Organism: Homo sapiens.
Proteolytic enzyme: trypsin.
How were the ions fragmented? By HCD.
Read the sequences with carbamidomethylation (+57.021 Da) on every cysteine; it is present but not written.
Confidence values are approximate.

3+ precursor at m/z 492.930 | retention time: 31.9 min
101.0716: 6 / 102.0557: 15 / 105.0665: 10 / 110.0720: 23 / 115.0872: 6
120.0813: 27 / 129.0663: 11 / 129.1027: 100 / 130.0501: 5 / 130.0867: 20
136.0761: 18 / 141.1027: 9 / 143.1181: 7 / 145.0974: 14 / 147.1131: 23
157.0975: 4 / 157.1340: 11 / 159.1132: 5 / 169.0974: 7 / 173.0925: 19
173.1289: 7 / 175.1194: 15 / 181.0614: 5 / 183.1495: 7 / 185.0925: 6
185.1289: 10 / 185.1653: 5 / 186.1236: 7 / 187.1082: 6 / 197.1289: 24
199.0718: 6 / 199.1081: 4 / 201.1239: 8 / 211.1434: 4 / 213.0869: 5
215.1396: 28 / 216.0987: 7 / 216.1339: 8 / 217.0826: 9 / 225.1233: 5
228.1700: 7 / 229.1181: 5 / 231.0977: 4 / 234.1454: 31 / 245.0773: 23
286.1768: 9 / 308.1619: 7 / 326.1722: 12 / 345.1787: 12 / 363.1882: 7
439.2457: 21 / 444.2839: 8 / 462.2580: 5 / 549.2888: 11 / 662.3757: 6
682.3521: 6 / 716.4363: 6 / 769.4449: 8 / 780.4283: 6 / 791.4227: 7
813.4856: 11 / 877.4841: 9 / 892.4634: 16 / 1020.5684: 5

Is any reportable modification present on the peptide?
Yes. Modification entry: deamidation on N2.

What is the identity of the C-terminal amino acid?
Lysine, i.e. K.

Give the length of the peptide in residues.
Residue count: 13.

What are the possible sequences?
IN[Deamidated]EVKTEISVESK (confidence 0.99)

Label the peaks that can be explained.
y1 = 147.1131; y2 = 234.1454; y3 = 363.1882; y4 = 462.2580; y5 = 549.2888; y6 = 662.3757; y7 = 791.4227; y8 = 892.4634; y9 = 1020.5684; y12 2+ = 682.3521; b2 = 229.1181; y1-H2O = 129.1027; y1-NH3 = 130.0867; y2-H2O = 216.1339; y3-H2O = 345.1787; y3-H2O 2+ = 173.0925; a2 = 201.1239; imm(E) = 102.0557

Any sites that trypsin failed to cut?
Total missed: 1 (after K5).

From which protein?
Twinfilin-2 (TWF2, Q6IBS0), residues 159 to 171.